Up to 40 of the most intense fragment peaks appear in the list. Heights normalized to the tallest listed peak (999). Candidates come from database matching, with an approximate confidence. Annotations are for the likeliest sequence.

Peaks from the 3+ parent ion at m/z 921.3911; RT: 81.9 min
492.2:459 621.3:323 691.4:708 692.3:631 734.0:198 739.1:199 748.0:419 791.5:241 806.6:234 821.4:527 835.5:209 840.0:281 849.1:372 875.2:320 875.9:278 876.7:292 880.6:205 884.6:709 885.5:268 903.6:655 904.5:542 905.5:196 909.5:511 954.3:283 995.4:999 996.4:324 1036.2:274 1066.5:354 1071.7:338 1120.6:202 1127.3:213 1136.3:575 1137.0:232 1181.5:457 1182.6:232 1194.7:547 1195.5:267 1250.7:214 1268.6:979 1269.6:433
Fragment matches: {"y8": 995.4, "y11": 1268.6, "b16²⁺": 884.6, "b12²⁺ or y12²⁺": 691.4, "y6": 692.3, "b20²⁺": 1136.3, "y21²⁺": 1194.7, "y7": 821.4, "y4": 492.2, "y10": 1181.5, "y11+i": 1269.6, "b13²⁺": 748.0, "b15²⁺": 849.1, "y9": 1066.5, "b19²⁺": 1071.7, "y8+i": 996.4, "y5": 621.3, "b8": 954.3, "b15-H2O²⁺": 840.0, "b18²⁺": 1036.2, "b14²⁺": 791.5, "y20-H2O²⁺": 1137.0, "y10+i": 1182.6, "b20-H2O²⁺": 1127.3, "b13-H2O²⁺": 739.1}
Peptide candidates:
#1 C(cam)TLPEHESPSQDISDAC(pam)EAESTER (prob. 90%)
Modified residues: carbamidomethylation on C1 and propionamide on C17; Molecular formula: C109H172N32O48S2; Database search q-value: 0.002; Source protein: Leucine-rich repeat flightless-interacting protein 1 (LRRFIP1, Q32MZ4); Location: 726-749; Organism: Homo sapiens; Precursor neutral mass: 2761.151 Da

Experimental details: Organism of origin: Homo sapiens. Sample conditions: material: carotid atherosclerotic plaque tissue; clinical group: carotid atherosclerosis; method: SDS-PAGE in-gel tryptic digest, label-free LC-MS/MS; fraction: gel band 3. Digested with trypsin. How were the ions fragmented? By CID. Low-resolution MS/MS; allow 0.5 m/z on fragment masses.